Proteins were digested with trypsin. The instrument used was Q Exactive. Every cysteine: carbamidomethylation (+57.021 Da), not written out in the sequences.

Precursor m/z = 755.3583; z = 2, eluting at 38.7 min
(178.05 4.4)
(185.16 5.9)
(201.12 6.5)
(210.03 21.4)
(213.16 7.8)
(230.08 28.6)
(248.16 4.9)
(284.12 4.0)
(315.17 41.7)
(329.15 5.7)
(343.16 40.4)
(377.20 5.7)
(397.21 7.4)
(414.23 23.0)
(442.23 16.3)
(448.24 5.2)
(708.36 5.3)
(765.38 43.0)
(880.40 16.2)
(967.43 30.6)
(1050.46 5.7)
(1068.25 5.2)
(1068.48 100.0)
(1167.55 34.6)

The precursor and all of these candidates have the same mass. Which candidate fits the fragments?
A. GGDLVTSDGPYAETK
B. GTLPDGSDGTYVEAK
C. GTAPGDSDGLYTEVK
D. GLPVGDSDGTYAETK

Answer: A (GGDLVTSDGPYAETK). Matched b and y ions per candidate: 12 for A, 0 for B, 0 for C and 3 for D.

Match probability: 0.99
Assignments:
248.16  y2 +TK
377.20  y3 +E
448.24  y4 +A
708.36  y6 +PY
765.38  y7 +G
880.40  y8 +D
967.43  y9 +S
1068.48  y10 +T
1167.55  y11 +V
230.08  b3 +GGD
343.16  b4 +L
442.23  b5 +V
1050.46  y10-H2O
315.17  a4
414.23  a5
185.16  internal-LV-CO
201.12  internal-VT
213.16  internal-LV